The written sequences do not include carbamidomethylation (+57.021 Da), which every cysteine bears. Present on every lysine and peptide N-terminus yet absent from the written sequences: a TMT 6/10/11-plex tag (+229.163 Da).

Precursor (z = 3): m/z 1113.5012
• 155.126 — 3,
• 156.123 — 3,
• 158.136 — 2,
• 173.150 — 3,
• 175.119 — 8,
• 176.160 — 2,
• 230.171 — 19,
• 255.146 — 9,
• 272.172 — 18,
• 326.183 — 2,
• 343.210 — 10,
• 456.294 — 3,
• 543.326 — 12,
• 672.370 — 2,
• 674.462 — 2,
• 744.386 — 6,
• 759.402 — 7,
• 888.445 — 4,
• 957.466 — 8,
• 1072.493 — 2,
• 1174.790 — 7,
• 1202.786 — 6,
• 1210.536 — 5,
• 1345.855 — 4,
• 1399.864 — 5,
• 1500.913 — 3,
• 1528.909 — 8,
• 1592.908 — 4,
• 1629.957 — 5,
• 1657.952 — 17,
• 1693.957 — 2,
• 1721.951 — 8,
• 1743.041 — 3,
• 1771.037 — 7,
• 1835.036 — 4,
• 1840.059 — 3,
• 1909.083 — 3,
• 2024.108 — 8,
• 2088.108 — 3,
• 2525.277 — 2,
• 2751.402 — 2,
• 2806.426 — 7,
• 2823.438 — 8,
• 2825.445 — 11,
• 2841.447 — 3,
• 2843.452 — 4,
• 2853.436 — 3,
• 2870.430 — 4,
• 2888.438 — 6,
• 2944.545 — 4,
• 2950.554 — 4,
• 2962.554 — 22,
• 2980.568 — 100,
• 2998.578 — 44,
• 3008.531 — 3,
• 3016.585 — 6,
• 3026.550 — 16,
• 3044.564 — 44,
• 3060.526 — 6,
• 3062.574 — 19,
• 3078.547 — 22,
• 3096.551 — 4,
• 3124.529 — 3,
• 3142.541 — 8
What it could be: {"SKGGGKM[+15.9949]NEEIS[+79.9663]S[+79.9663]DS[+79.9663]ESESLAPR": "99%"}
Error: +0.6 ppm
Matched intensity: 30%
Bonds covered: 13 of 22
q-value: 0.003
Measured neutral mass: 3337.482 Da
Fragment annotation:
  175.12 y1+
  230.17 whole tag
  255.15 y2-NH3+
  272.17 y2+
  326.18 y3-NH3+
  343.21 y3+
  456.29 y4+
  543.33 y5+
  672.37 y6+
  674.46 b2+
  759.40 y7+
  888.45 y8+
  957.47 y9-H3PO4+
  1072.49 y10-H3PO4+
  1174.79 a6+
  1202.79 b6+
  1399.86 b8-CH4SO+
  1528.91 b9-CH4SO+
  1592.91 b9+
  1657.95 b10-CH4SO+
  1693.96 a10+
  1721.95 b10+
  1771.04 b11-CH4SO+
  1835.04 b11+

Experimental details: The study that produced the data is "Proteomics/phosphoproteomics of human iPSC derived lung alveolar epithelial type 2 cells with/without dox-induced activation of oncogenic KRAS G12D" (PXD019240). The sample originates from Homo sapiens. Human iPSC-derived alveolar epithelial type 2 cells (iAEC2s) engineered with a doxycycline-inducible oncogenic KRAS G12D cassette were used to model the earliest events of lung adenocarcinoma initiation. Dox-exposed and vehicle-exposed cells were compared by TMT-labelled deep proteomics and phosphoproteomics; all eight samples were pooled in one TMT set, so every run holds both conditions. Sample details: strain: iPSC line with NKX2-1 GFP and SFTPC tdTomato reporters; material: iPSC-derived alveolar epithelial type 2 cells; genotype: doxycycline-inducible KRAS G12D in AAVS1; extract: phosphopeptide enrichment; tmt mix: doxycycline vs vehicle. The protease here was trypsin. Acquisition instrument: Q Exactive HF-X. Fragment peaks have been charge-reduced to 1+ wherever their charge could be determined.